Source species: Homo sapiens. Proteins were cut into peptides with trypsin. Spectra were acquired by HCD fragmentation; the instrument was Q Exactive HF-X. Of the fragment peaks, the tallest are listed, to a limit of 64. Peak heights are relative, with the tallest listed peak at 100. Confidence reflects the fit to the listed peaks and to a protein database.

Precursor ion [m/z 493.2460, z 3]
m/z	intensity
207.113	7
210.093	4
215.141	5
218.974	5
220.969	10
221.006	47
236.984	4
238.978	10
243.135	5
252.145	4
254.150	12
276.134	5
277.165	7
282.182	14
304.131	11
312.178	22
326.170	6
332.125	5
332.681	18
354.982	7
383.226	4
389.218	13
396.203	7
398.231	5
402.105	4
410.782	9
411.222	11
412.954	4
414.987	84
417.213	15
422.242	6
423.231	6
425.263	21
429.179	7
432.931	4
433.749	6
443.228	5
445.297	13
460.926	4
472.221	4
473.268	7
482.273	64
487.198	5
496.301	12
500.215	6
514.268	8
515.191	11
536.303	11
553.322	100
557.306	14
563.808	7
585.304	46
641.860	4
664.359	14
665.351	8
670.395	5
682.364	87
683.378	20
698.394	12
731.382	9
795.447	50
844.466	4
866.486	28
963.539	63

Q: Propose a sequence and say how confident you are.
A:
1. LS[+79.9663]AYPALEGALHR [99%]

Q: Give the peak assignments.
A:
internal-LE-CO: 215.141
internal-LE: 243.135
b3-H3PO4: 254.150
y5 2+: 277.165
internal-PAL: 282.182
y2: 312.178
y6-H2O 2+: 332.681
y7 2+: 398.231
internal-S[+79.9663]AY: 402.105
internal-PALE: 411.222
b4-H3PO4: 417.213
y3: 425.263
y8 2+: 433.749
y9-H2O 2+: 473.268
y9 2+: 482.273
a4: 487.198
y4: 496.301
b5-H3PO4: 514.268
b4: 515.191
y5: 553.322
y10 2+: 563.808
b6-H3PO4: 585.304
y6-H2O: 664.359
y6: 682.364
b7-H3PO4: 698.394
y7: 795.447
y8: 866.486
y9: 963.539

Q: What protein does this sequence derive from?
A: T-cell surface glycoprotein CD5 (CD5, P06127), residues 462 to 474.